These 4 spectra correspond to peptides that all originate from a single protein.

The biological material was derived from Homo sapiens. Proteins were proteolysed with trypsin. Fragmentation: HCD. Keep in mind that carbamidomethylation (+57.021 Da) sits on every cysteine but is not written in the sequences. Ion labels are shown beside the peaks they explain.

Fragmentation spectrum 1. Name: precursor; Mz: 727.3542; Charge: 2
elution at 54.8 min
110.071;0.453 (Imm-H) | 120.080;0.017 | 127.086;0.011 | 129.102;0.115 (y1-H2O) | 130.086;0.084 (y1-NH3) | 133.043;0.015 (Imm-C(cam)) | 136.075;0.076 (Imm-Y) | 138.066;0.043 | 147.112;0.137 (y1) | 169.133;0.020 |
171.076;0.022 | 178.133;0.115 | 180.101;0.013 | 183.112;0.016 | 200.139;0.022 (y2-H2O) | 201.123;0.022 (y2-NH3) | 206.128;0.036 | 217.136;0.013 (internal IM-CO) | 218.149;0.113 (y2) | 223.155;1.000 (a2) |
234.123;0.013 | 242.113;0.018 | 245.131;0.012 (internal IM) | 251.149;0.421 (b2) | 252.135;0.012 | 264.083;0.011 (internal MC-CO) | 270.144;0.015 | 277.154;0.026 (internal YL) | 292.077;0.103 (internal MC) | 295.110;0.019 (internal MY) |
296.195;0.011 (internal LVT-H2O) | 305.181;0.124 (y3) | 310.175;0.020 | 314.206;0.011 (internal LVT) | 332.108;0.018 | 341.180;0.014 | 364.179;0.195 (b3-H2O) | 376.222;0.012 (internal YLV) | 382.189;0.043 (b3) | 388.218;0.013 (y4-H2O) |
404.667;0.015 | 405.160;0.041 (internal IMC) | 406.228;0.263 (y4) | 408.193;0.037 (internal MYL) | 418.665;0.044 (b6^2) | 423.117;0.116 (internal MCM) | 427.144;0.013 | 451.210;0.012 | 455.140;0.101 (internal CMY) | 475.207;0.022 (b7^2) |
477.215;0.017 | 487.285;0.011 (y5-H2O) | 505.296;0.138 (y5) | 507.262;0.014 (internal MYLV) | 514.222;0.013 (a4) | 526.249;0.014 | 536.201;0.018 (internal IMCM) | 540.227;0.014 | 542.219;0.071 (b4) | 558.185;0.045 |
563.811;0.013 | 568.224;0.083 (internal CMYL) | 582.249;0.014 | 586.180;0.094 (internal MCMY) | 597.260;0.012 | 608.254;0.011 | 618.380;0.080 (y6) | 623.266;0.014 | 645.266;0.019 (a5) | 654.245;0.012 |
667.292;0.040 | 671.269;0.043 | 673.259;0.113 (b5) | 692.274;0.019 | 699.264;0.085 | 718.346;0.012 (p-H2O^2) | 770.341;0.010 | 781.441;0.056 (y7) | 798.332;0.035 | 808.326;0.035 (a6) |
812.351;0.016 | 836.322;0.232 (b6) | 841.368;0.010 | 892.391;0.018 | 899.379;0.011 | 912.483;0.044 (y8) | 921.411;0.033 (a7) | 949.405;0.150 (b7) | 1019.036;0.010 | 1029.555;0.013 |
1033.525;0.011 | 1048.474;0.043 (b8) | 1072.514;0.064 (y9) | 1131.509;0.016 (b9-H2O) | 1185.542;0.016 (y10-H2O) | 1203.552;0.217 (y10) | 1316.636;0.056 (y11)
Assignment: HIMCMYLVTSAK
Confidence: 99%

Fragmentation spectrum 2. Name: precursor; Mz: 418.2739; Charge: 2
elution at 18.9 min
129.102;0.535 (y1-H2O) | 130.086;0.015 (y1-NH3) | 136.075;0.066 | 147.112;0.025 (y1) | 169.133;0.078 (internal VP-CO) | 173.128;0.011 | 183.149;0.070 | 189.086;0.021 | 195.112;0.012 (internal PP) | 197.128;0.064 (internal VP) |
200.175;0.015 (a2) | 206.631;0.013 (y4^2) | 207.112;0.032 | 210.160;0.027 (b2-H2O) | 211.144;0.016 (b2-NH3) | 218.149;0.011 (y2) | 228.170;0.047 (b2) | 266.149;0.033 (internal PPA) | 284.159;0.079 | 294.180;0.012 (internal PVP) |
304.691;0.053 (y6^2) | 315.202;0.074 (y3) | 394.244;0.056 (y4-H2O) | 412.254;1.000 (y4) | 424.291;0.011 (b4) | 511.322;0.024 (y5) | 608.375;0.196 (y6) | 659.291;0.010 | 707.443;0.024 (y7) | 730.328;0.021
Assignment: KVPVPPAK
Confidence: 98%

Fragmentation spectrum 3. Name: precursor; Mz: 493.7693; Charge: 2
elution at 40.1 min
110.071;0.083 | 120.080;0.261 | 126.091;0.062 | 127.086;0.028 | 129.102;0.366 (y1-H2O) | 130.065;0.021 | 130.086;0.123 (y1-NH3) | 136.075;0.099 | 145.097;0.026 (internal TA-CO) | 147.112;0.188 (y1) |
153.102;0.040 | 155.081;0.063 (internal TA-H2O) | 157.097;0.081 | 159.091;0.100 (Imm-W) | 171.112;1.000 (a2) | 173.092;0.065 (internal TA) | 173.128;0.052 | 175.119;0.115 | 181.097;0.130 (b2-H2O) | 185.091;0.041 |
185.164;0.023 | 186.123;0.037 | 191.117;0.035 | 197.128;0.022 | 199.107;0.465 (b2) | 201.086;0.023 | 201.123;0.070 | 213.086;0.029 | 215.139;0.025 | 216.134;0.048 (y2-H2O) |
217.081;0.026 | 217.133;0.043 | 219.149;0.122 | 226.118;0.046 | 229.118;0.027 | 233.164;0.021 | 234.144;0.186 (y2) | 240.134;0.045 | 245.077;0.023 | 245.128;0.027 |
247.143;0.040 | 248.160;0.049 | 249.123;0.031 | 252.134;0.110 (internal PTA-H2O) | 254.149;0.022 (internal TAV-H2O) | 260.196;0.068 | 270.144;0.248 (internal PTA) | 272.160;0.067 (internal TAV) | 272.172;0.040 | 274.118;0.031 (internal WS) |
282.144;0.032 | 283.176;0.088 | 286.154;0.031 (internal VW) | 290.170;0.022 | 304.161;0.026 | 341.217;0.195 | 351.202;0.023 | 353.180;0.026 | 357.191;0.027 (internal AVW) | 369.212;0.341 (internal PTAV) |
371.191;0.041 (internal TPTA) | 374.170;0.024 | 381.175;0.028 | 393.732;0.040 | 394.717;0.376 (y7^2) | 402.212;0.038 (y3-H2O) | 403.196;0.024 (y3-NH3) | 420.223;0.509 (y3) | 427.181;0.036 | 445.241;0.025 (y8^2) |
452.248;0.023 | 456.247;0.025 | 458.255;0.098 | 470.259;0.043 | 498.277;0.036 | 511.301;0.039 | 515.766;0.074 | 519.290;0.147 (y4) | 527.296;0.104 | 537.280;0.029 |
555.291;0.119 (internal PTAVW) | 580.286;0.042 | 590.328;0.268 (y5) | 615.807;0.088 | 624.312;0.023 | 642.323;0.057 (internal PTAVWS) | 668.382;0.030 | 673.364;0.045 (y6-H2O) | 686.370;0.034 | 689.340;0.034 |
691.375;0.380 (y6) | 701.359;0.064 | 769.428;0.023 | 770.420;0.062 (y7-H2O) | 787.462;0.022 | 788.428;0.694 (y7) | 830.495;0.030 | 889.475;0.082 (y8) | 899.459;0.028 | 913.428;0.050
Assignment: PTPTAVWSK
Confidence: 99%

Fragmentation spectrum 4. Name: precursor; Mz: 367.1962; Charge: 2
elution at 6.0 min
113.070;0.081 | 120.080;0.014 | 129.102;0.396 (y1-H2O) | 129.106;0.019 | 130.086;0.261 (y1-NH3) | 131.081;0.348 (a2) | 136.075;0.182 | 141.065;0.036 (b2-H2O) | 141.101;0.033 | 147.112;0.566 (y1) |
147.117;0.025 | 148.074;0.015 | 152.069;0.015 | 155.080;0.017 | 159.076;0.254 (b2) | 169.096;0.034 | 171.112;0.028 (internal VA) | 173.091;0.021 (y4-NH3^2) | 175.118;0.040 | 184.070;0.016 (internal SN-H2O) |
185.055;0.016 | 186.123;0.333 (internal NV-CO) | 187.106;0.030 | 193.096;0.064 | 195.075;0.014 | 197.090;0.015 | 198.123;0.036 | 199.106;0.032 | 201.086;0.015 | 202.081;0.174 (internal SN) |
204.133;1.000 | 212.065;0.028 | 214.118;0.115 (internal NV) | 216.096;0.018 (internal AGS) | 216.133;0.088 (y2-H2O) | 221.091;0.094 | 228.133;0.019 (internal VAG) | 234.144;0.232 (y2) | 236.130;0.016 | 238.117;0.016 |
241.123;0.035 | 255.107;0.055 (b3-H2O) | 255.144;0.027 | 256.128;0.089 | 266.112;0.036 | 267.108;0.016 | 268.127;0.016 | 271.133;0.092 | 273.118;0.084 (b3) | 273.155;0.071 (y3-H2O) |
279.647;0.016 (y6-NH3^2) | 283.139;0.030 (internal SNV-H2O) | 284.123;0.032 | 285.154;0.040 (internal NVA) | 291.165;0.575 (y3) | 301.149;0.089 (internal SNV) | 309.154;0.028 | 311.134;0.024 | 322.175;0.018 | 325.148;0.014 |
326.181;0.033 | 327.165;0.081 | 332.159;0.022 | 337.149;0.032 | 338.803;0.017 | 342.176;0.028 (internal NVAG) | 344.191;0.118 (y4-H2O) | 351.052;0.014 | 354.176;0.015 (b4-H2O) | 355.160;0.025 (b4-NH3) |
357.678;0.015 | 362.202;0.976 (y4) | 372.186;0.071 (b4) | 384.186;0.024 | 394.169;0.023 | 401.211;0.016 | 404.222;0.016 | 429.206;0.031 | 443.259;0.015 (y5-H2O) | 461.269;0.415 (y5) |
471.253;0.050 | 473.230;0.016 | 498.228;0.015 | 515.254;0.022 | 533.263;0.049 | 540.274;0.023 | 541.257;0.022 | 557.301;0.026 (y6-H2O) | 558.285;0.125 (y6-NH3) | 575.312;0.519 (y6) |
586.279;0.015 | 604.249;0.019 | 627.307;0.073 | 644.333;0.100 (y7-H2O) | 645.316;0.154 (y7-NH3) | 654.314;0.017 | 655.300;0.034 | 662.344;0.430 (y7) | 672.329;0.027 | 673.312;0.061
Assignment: ASNVAGSK
Confidence: 99%

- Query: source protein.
  Titin (TTN, Q8WZ42).